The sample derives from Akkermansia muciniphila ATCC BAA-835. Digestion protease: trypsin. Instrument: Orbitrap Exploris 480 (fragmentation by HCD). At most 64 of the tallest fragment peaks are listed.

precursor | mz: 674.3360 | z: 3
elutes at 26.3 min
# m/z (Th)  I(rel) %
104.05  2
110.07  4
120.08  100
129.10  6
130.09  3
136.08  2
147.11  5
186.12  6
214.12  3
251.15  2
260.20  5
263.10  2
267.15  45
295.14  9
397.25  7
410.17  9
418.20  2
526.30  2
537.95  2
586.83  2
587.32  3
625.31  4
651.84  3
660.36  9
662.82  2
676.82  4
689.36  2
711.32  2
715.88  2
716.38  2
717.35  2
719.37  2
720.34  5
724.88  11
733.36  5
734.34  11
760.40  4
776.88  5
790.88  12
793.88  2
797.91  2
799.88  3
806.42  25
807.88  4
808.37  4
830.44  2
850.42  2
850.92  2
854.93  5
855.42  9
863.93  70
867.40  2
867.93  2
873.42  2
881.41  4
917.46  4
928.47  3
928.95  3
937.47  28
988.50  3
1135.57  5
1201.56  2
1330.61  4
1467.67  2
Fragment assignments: 110.07 (Imm-H); 120.08 (Imm-F); 129.10 (y1-H2O); 130.09 (y1-NH3); 136.08 (Imm-Y); 147.11 (y1); 251.15 (int. HL); 260.20 (y2); 263.10 (int. FD); 267.15 (a2); 295.14 (b2); 397.25 (y3); 410.17 (b3); 526.30 (y4); 537.95 (y12+++); 586.83 (y9++); 625.31 (y14+++); 660.36 (y10++); 689.36 (y5); 715.88 (y11-H2O++); 716.38 (y11-NH3++); 724.88 (y11++); 760.40 (y6); 797.91 (y12-NH3++); 806.42 (y12++); 854.93 (y13-H2O++); 855.42 (y13-NH3++); 863.93 (y13++); 881.41 (b13++); 928.47 (y14-H2O++); 937.47 (y14++)
First choice: FFDYEFRKQAYEHLK (confidence 0.99)
Mods: none
Molecular formula: C97H133N23O25
Matched intensity: 77%
Precursor neutral mass: 2019.986 Da
Residues whose order the peaks leave open: R7-Q9